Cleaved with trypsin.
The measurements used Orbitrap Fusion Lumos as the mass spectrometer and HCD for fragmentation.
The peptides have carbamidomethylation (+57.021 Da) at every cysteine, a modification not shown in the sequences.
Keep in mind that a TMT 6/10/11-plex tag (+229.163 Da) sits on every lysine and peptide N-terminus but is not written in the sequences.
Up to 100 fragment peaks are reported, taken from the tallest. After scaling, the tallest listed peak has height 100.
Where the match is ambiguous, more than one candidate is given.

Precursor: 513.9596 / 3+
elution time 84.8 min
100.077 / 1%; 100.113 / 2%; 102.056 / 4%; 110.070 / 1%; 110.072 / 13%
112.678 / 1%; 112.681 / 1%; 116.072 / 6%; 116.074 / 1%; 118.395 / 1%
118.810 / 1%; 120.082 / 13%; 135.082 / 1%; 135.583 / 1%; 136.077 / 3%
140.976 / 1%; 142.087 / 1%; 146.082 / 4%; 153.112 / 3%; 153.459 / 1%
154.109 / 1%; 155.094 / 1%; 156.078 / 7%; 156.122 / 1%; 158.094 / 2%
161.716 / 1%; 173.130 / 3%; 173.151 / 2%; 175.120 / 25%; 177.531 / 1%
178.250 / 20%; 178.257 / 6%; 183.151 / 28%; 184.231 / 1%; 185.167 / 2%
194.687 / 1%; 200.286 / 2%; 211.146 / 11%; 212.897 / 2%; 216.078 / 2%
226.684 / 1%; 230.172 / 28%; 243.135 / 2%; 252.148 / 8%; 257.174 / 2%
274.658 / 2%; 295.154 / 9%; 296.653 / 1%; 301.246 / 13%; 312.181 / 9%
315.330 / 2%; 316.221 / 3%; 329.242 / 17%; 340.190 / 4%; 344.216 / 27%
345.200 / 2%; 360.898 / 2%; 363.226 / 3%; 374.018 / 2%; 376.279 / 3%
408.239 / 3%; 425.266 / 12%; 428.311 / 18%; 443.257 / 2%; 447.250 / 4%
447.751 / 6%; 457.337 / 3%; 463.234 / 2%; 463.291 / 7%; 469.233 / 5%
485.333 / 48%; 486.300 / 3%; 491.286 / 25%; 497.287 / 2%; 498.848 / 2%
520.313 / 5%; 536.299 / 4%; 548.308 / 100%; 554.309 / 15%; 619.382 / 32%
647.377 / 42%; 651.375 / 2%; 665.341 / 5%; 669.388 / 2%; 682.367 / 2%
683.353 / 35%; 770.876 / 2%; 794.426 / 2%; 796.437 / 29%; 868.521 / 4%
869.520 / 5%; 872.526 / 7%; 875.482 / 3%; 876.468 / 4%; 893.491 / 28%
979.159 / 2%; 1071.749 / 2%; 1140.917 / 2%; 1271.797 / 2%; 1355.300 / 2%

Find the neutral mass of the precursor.
A neutral mass of 1538.857 Da follows from (m/z − 1.00728) × 3.

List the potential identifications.
- NFGVPLQ[Deamidated]EIHR (99%)

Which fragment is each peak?
175.120 (y1 +R) | 312.181 (y2 +H) | 425.266 (y3 +I) | 554.309 (y4 +E) | 683.353 (y5 +Q[Deamidated]) | 796.437 (y6 +L) | 893.491 (y7 +P) | 447.250 (y7++) | 344.216 (b1 +N) | 491.286 (b2 +F) | 548.308 (b3 +G) | 647.377 (b4 +V) | 158.094 (y1-NH3) | 295.154 (y2-NH3) | 408.239 (y3-NH3) | 536.299 (y4-H2O) | 665.341 (y5-H2O) | 875.482 (y7-H2O) | 876.468 (y7-NH3) | 316.221 (a1) | 463.291 (a2) | 520.313 (a3) | 619.382 (a4) | 183.151 (int. PL-CO) | 211.146 (int. PL) | 243.135 (int. LQ[Deamidated]) | 340.190 (int. PLQ[Deamidated]) | 469.233 (int. PLQ[Deamidated]E) | 102.056 (immonium E) | 110.072 (immonium H) | 120.082 (immonium F) | 230.172 (intact tag)

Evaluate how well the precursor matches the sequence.
Error in ppm: +10.5 (calculated m/z 513.9542).

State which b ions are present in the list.
b1, b2, b3 and b4.

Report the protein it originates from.
ABC transporter related (Dhaf_3888, B8FSB6), residues 113 to 123.

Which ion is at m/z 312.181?
The ion y2 gives the peak at m/z 312.181; it corresponds to the last 2 residues (HR), charge 1+.